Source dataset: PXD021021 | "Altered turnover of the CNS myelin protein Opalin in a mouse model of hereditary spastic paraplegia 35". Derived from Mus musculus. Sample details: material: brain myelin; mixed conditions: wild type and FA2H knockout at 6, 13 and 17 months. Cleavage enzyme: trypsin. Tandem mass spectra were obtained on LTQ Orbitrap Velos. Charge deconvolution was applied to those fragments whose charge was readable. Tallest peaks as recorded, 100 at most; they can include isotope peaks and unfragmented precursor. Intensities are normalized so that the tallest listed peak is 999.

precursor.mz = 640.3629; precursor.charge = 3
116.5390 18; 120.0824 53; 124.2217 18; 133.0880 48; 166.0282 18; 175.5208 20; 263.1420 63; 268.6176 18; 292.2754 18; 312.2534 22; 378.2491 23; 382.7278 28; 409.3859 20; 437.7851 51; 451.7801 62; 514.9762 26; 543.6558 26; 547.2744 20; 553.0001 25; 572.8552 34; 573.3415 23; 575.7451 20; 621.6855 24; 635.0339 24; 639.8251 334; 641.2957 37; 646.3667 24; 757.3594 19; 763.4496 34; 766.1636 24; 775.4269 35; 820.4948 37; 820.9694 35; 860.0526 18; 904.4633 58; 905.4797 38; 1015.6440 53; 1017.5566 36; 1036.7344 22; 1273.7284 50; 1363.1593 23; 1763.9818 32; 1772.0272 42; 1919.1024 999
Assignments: 120.0824 = imm(F) | 263.1420 = y2 | 378.2491 = b5++ | 451.7801 = b6++ | 763.4496 = b11-NH3++ | 775.4269 = y6 | 904.4633 = y7 | 1015.6440 = b7 | 1017.5566 = y8 | 1273.7284 = b9 | 1919.1024 = parent
Candidate peptides: {"(+229.16)-RLAGQFLEELRNPF": "high"}
Elemental formula: C85[13C]4H140N23[15N]O23; Precursor mass error: +2.1 ppm; Cleavages seen: 6 of 13; Protein: Myelin-oligodendrocyte glycoprotein (Mog, Q61885); Residues: 233-246; Observed mass: 1918.067 Da; Order taken from the database: R1-Q5, L10-N12, P13-F14